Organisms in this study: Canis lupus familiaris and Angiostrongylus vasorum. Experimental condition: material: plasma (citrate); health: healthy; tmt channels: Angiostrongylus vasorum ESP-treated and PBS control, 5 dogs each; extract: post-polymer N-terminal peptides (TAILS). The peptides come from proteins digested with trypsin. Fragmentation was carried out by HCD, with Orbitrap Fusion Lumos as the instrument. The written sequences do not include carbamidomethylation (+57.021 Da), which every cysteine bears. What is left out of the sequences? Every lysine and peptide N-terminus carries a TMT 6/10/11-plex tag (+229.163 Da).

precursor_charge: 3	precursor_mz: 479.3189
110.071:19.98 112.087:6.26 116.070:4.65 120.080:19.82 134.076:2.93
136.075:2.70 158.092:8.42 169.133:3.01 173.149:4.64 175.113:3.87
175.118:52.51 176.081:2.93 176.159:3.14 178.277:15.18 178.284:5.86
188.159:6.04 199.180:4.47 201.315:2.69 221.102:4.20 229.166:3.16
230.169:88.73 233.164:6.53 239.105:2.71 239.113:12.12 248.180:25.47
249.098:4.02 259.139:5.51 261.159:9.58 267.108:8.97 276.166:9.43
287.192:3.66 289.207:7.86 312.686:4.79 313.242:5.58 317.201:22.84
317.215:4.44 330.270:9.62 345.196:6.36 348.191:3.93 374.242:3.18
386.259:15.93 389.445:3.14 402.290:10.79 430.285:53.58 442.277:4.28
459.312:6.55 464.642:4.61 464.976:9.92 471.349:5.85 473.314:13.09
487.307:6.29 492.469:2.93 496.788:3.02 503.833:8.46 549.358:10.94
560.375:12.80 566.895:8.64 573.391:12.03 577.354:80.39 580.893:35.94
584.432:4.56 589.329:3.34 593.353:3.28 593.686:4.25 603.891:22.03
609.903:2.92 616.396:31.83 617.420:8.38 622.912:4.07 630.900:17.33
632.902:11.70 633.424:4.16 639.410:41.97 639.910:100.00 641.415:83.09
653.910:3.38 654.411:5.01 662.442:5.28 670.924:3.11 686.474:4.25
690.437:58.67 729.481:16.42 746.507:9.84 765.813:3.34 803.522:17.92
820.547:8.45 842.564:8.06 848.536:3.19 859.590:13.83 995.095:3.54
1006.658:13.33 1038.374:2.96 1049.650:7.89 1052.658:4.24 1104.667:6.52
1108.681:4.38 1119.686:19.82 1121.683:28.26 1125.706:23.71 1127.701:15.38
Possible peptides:
1) SLFLIKTR (almost certain, 99%)
PTMs: only the fixed ones
Chemical formula: C62[13C]8H120N14[15N]2O15
Share of listed intensity explained: 47%
Fragment matches: {"imm. R-NH3": 112.09, "imm. F": 120.08, "y1-NH3": 158.09, "y1": 175.12, "intact tag": 230.17, "y2-NH3": 259.14, "y2": 276.17, "a1": 289.21, "b1": 317.20, "y3^2": 317.22, "internal LFL": 374.24, "a2": 402.29, "b2": 430.29, "precursor-H2O^3": 473.31, "y6^2": 503.83, "a3": 549.36, "y7^2": 560.38, "b3": 577.35, "b6^2": 580.89, "internal LIK": 584.43, "y3-NH3": 616.40, "y3": 633.42, "a4": 662.44, "b4": 690.44, "y4-NH3": 729.48, "y4": 746.51, "b5": 803.52, "y5-NH3": 842.56, "y5": 859.59, "y6": 1006.66}